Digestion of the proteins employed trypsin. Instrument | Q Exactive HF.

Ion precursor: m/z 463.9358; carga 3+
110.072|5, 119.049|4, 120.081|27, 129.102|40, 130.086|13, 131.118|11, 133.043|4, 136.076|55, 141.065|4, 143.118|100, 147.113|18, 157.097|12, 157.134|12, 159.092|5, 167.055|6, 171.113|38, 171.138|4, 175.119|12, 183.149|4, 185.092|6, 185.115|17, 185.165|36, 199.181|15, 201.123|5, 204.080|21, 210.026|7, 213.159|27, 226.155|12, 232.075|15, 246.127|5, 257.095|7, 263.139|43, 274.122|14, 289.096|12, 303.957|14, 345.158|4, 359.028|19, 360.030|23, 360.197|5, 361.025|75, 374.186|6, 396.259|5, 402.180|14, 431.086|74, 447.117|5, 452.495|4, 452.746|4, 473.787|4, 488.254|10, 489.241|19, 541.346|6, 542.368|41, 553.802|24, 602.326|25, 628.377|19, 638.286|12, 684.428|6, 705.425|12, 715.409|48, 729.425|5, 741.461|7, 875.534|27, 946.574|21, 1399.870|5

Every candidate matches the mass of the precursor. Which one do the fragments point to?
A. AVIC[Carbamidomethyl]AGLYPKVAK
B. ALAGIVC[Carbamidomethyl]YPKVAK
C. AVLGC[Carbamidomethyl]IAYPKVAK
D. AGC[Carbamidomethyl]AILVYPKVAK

A - AVIC[Carbamidomethyl]AGLYPKVAK. Per candidate, the matched b and y ions number 8 for A, 3 for B, 5 for C and 4 for D.

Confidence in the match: confident
Matched peaks: y1-H2O at 129.10 | y1-NH3 at 130.09 | imm. C(cam) at 133.04 | imm. Y at 136.08 | a2 at 143.12 | y1 at 147.11 | b2 at 171.11 | y2-NH3 at 201.12 | internal C[Carbamidomethyl]AG at 289.10 | internal IC[Carbamidomethyl]A at 345.16 | internal PKVA at 396.26 | internal IC[Carbamidomethyl]AG at 402.18 | y9²⁺ at 473.79 | y5 at 542.37 | y10²⁺ at 553.80 | y6 at 705.43 | y8 at 875.53 | y9 at 946.57